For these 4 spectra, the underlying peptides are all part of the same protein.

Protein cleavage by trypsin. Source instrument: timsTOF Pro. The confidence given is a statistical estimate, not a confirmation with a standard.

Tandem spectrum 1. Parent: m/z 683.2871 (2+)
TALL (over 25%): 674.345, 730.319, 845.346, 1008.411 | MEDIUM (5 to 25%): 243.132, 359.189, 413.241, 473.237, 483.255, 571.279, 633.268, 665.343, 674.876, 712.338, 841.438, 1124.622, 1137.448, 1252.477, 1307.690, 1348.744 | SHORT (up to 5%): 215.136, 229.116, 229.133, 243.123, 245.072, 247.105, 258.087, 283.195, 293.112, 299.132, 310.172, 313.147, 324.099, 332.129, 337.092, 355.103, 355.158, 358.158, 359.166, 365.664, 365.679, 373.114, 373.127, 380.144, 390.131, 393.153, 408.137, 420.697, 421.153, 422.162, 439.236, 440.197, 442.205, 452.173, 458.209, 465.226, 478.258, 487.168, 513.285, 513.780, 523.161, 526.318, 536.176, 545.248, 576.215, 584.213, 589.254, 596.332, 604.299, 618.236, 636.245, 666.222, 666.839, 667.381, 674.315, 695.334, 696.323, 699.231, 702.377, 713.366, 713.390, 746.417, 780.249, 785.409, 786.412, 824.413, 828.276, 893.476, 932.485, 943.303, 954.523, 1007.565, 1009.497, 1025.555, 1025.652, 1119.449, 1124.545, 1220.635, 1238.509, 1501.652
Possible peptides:
* LDEYDPC[+57.0215]YYK (very strong, 99%)
Annotated peaks: {"310.172": "y_2", "473.237": "y_3", "633.268": "y_4", "730.319": "y_5", "365.664": "y_5++", "845.346": "y_6", "1008.411": "y_7", "1137.448": "y_8", "1252.477": "y_9", "229.116": "b_2", "358.158": "b_3", "636.245": "b_5", "1119.449": "y_8-H2O", "618.236": "b_5-H2O", "373.114": "int DPC[+57.0215]", "408.137": "int DEY", "421.153": "int PC[+57.0215]Y", "523.161": "int DEYD", "536.176": "int YDPC[+57.0215]", "584.213": "int PC[+57.0215]YY"}

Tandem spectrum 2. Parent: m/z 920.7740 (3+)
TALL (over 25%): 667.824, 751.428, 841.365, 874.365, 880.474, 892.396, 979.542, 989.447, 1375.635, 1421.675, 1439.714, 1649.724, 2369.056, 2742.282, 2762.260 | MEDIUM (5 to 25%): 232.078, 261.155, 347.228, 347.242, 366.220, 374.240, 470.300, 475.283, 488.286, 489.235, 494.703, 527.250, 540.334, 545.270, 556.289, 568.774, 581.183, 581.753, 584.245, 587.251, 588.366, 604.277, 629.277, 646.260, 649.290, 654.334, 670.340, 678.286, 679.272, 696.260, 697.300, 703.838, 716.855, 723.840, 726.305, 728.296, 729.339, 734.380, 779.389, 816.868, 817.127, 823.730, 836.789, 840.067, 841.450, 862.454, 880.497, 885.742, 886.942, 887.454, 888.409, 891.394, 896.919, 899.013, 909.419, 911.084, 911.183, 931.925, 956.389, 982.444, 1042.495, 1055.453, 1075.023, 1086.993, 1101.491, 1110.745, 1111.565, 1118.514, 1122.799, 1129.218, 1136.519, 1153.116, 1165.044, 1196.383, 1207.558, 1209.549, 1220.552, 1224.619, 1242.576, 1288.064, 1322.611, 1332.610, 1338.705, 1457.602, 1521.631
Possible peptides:
* FLLNGDDDVFANTNNMVEYLQSLK (very strong, 99%)
Annotated peaks: {"347.228": "y_3", "475.283": "y_4", "588.366": "y_5", "751.428": "y_6", "880.474": "y_7", "979.542": "y_8", "1224.619": "y_10", "1439.714": "y_12", "261.155": "b_2", "374.240": "b_3", "488.286": "b_4", "989.447": "b_9", "1136.519": "b_10", "1207.558": "b_11", "862.454": "y_7-H2O", "1421.675": "y_12-H2O", "1042.495": "y_18-NH3++", "2369.056": "y_21-H2O", "1118.514": "b_10-H2O"}

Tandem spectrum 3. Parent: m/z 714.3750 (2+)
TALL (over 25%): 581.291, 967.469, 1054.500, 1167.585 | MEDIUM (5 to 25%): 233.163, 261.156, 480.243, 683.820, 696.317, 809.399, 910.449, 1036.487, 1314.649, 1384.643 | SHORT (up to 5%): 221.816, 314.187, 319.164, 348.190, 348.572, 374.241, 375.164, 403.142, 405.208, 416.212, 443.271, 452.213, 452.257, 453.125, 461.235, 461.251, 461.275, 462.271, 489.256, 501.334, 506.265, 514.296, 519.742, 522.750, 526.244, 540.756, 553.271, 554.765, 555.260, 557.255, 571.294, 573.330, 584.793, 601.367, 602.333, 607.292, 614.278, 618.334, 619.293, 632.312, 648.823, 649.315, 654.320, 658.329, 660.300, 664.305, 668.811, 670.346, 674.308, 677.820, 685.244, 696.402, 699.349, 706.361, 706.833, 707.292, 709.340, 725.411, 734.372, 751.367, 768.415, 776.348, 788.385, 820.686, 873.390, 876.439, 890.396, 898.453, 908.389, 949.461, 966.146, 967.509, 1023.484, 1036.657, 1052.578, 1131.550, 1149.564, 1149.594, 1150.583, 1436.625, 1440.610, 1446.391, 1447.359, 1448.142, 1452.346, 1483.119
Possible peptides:
* IFISGTIDTGFEK (very strong, 99%)
Annotated peaks: {"480.243": "y_4", "581.291": "y_5", "696.317": "y_6", "809.399": "y_7", "405.208": "y_7++", "910.449": "y_8", "967.469": "y_9", "1054.500": "y_10", "1167.585": "y_11", "1314.649": "y_12", "261.156": "b_2", "374.241": "b_3", "461.275": "b_4", "949.461": "y_9-H2O", "1036.487": "y_10-H2O", "1149.564": "y_11-H2O", "648.823": "y_12-H2O++", "649.315": "y_12-NH3++", "233.163": "a_2", "348.190": "int FIS"}

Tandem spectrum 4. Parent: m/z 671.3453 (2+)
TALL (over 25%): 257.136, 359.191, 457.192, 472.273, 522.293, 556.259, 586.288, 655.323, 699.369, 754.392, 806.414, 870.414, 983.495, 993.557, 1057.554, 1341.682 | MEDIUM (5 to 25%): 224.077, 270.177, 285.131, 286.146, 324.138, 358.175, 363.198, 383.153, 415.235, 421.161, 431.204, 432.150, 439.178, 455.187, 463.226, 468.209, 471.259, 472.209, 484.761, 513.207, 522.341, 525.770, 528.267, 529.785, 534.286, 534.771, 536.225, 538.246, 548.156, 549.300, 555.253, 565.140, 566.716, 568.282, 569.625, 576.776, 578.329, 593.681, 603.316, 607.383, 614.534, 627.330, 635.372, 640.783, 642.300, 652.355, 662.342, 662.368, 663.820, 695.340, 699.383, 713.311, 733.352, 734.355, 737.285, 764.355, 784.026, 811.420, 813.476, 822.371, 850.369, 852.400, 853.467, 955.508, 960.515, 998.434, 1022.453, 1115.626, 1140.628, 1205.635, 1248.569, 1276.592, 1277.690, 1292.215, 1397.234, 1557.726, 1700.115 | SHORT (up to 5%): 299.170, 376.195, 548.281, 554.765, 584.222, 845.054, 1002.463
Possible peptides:
* HFPM[+15.9949]LLDIPDK (very strong, 99%)
Annotated peaks: {"359.191": "y_3", "472.273": "y_4", "813.476": "y_7", "960.515": "y_8", "1057.554": "y_9", "285.131": "b_2", "642.300": "b_5", "870.414": "b_7", "983.495": "b_8", "993.557": "y_9-CH4SO", "1140.628": "y_10-CH4SO", "806.414": "b_7-CH4SO", "852.400": "b_7-H2O", "257.136": "a_2", "955.508": "a_8", "662.342": "prec-H2O++", "1341.682": "prec", "358.175": "int PM[+15.9949]L", "471.259": "int PM[+15.9949]LL", "586.288": "int PM[+15.9949]LLD", "699.369": "int PM[+15.9949]LLDI"}

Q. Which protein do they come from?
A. Hexosyltransferase (LOC116055449, A0A8C9X021, Sander lucioperca).

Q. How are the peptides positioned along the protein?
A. HFPMLLDIPDK (91-101), IFISGTIDTGFEK (148-160), FLLNGDDDVFANTNNMVEYLQSLK (209-232), LDEYDPCYYK (336-345).

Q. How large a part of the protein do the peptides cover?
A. 58 of 379 amino acid residues (15%).